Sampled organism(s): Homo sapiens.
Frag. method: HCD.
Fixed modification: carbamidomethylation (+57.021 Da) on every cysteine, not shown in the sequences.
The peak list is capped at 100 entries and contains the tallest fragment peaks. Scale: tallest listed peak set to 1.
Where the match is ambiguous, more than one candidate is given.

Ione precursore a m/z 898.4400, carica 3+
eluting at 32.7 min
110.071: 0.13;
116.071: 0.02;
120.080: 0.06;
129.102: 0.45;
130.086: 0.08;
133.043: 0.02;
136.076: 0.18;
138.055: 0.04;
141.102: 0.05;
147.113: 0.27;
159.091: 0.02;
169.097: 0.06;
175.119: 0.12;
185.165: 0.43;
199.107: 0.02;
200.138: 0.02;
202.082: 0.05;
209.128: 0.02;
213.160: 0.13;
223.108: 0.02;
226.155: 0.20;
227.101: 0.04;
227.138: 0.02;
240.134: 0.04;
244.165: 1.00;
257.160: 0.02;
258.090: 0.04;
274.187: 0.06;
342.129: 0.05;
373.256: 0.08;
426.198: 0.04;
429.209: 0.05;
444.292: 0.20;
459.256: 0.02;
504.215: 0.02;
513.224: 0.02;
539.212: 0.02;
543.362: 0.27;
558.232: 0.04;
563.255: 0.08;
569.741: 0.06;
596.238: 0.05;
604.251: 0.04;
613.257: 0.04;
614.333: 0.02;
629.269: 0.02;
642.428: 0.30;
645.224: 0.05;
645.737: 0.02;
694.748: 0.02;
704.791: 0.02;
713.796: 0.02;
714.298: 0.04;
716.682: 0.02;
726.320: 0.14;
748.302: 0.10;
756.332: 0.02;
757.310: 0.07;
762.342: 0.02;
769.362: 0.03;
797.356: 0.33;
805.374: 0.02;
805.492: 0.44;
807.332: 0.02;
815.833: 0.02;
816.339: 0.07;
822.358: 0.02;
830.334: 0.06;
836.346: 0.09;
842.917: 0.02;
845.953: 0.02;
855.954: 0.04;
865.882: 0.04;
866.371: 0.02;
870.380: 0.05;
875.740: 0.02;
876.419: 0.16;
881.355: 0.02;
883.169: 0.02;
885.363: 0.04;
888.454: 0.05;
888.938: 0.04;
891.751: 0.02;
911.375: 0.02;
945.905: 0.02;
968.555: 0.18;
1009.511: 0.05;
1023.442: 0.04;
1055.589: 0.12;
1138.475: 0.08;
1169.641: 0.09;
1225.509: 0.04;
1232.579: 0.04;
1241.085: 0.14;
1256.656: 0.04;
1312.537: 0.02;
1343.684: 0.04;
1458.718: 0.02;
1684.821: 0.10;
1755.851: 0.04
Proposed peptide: LVPAAGEHYAPEDSSNSYYVVAVVR [90%]
Calculated monoisotopic mass: 2692.3133 Da | Error: -5.6 ppm | Share of listed intensity explained: 42% | Measured neutral mass: 2692.298 Da
Explained peaks: imm H at 110.071, imm Y at 136.076, y1 at 175.119, a2 at 185.165, b2 at 213.160, int. PAA at 240.134, y2-NH3 at 257.160, y2 at 274.187, int. PED at 342.129, y3 at 373.256, int. PAAGE at 426.198, y4 at 444.292, y5 at 543.362, int. PAAGEH at 563.255, y6 at 642.428, y7 at 805.492, y15 2+ at 842.917, y8 at 968.555, b10 at 1009.511, y9 at 1055.589, y10 at 1169.641, y23-NH3 2+ at 1232.579, y23 2+ at 1241.085, y11 at 1256.656, y12 at 1343.684, y13 at 1458.718, y15 at 1684.821, y16 at 1755.851